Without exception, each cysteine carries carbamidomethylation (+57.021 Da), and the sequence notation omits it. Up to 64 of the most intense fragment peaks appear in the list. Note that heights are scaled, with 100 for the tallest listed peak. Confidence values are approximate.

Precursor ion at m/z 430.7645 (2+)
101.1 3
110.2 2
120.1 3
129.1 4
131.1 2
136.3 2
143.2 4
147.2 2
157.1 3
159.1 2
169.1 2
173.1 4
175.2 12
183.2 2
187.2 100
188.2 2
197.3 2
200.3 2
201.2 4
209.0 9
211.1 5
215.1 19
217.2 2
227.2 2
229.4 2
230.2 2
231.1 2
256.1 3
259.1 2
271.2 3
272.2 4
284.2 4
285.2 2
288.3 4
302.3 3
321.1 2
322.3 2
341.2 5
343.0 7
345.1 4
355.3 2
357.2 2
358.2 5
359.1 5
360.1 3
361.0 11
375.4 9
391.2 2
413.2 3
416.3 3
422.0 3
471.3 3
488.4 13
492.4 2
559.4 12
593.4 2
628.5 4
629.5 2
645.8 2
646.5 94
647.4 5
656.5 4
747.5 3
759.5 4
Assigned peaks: 175.2 is y1; 288.3 is y2; 375.4 is y3; 488.4 is y4; 559.4 is y5; 646.5 is y6; 759.5 is y7; 215.1 is b2; 302.3 is b3; 471.3 is y4-17; 628.5 is y6-18; 197.3 is b2-18; 284.2 is b3-18; 355.3 is b4-18; 187.2 is a2; 647.4 is y6+i
Top candidate: TLSALSLR - firm, 99%
Molecular formula: C37H69N11O12
Monoisotopic mass: 859.5127 Da
Intensity explained: 65%
Backbone bonds with an ion: 7 of 7
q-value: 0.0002
Order not shown by the fragments: none

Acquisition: The specimen is from Salmonella phage SPN3US. Sample conditions: material: cells; medium: M9CA medium with glucose. Digestion: trypsin. Note that the instrument was Orbitrap Fusion Lumos. Fragment tolerance: 0.5 m/z.